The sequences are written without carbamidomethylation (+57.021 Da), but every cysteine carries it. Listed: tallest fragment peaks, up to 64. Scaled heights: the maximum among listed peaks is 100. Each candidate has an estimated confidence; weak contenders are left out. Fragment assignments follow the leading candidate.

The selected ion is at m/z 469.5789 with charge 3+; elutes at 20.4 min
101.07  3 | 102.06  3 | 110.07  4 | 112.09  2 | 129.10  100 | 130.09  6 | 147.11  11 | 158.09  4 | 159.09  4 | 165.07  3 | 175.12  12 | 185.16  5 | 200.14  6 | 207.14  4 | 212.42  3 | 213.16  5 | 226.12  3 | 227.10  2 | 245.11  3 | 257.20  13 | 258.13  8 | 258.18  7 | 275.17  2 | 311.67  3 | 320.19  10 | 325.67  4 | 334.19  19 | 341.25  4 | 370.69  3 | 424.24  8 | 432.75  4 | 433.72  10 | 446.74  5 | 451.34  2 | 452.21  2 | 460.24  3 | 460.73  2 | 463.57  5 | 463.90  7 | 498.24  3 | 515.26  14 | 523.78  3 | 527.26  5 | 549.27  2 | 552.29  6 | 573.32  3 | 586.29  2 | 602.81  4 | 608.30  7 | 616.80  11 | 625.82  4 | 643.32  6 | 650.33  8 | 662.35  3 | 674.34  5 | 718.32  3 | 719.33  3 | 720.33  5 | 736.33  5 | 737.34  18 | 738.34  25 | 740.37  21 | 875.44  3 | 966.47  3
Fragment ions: Q immonium (101.07); E immonium (102.06); R-NH3 immonium (112.09); y(1)-NH3 (158.09); y(1) (175.12); int PGA (226.12); y(5)^2+ (258.13); b(5)-NH3^2+ (325.67); b(5)^2+ (334.19); y(8)^2+ (370.69); b(3)-NH3 (424.24); b(8)^2+ (446.74); precursor-H2O^3+ (463.57); precursor-NH3^3+ (463.90); y(5)-NH3 (498.24); y(5) (515.26); b(10)^2+ (523.78); int PEPGAP (549.27); b(11)^2+ (552.29); b(12)-NH3^2+ (608.30); b(12)^2+ (616.80); y(12)^2+ (625.82); y(7) (643.32); b(5)-NH3 (650.33); y(8) (740.37); b(8)-NH3 (875.44); y(10) (966.47)
Potential peptides:
1. RRQPEPGAPGGER	99%
Theoretical neutral mass: 1405.7175 Da
Precursor error: -1.8 ppm
Matched intensity: 37%
Cleavages seen: 8 of 12
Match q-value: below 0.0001
From protein: Proton myo-inositol cotransporter (Slc2a13, Q3UHK1)
Protein positions: 25-37
Protein's organism: Mus musculus
Residues whose order the peaks leave open: R2-Q3, P4-E5, G7-A8, P9-G10

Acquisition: The sample analysed here came from Mus musculus. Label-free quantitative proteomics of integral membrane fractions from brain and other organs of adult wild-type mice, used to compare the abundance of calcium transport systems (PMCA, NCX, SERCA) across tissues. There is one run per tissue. Conditions of this sample: genotype: wild type; material: forebrain; extract: integral membrane fraction (carbonate-extracted); time: adult. The proteins were cleaved with trypsin.